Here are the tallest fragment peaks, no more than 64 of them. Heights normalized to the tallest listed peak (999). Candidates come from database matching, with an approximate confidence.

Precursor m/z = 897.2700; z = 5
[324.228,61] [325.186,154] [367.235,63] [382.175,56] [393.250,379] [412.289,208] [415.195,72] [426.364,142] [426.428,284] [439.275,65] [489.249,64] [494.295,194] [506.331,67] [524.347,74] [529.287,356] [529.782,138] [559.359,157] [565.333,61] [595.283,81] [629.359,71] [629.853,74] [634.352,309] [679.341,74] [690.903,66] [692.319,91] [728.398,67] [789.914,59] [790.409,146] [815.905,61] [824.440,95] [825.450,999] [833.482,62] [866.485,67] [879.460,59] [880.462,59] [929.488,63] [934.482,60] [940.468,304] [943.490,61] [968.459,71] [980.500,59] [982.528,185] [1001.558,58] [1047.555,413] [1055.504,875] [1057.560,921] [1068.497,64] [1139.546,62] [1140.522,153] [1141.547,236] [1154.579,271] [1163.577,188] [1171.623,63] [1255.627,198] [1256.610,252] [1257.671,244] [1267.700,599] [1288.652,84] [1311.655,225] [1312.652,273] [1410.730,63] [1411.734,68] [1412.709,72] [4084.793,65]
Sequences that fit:
#1 KAVLFC(cam)LSEDKKN(deam)IILEEGKEILVGDVGQTVDDPYATFVK - tentative
#2 KAVLFC(cam)LSEDKKNIILEEGKEILVGDVGQTVDDPYATFVK isolated at M+1 - doubtful
#3 KAVLFC(cam)LSEDKKNIILEEGKEILVGDVGQ(deam)TVDDPYATFVK - doubtful
Protein: Cofilin-1 (CFL1, P23528) | Taxon: Homo sapiens
Labelled peaks (best match):
  393.250 y3
  412.289 b4
  494.295 y4
  559.359 b5
  565.333 y5
  679.341 internal-PYATFV
  728.398 y6
  824.440 b14^2+
  825.450 y7
  940.468 y8
  1055.504 y9
  1057.560 b18-H2O^2+
  1154.579 y10
  1163.577 b10
  1255.627 y11

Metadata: The sample material stems from Homo sapiens. The sample: material: eutopic endometrial stromal cells; method: SILAC spike-in standard, Q Exactive LC-MS/MS. Enzyme used for proteolysis: trypsin. For these spectra the fragmentation method was HCD.